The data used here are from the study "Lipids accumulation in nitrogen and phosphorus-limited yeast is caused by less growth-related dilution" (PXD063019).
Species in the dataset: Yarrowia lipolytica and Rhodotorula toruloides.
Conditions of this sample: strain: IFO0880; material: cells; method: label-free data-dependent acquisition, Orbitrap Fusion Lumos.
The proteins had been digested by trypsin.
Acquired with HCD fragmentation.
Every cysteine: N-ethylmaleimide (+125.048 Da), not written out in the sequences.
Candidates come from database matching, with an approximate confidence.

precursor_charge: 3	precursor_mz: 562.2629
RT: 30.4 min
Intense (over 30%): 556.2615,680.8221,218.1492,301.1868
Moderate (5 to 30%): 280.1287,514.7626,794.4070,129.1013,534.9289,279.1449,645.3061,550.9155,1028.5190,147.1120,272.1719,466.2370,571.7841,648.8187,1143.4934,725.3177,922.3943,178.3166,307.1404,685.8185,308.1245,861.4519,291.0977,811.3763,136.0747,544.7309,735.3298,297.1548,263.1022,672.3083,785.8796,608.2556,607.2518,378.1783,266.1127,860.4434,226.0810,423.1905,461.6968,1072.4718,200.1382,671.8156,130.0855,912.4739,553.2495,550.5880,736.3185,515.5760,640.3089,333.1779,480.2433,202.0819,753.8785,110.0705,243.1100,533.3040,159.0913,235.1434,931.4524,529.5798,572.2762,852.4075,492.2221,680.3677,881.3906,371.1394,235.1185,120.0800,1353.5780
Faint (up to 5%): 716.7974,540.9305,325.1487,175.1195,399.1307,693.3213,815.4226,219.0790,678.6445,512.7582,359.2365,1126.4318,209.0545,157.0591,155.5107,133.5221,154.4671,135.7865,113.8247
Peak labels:
mz,ion
147.1120,y1
218.1492,y2
333.1779,y3
480.2433,y4
680.3677,y6
794.4070,y7
931.4524,y8
466.2370,y8(2+)
1028.5190,y9
514.7626,y9(2+)
571.7841,y10(2+)
645.3061,y11(2+)
680.8221,y12(2+)
785.8796,y14(2+)
226.0810,b2
325.1487,b3
129.1013,y1-18
130.0855,y1-17
200.1382,y2-18
648.8187,y12-64(2+)
671.8156,y12-18(2+)
672.3083,y12-17(2+)
209.0545,b2-17
307.1404,b3-18
308.1245,b3-17
378.1783,b4-18
736.3185,b7-18
544.7309,b10-18(2+)
725.3177,b13-18(2+)
297.1548,a3
540.9305,precursor-64(3+)
556.2615,precursor-18(3+)
219.0790,internal-AM[+15.9949]
235.1185,internal-PH
263.1022,internal-FD
110.0705,imm(H)
120.0800,imm(F)
Likeliest peptide: NQ[-17.0265]VAM[+15.9949]NPHNTVFDAK [40%]; else N[-17.0265]QVAM[+15.9949]NPHNTVFDAK [35%]
Too few site-determining ions to place the modification firmly.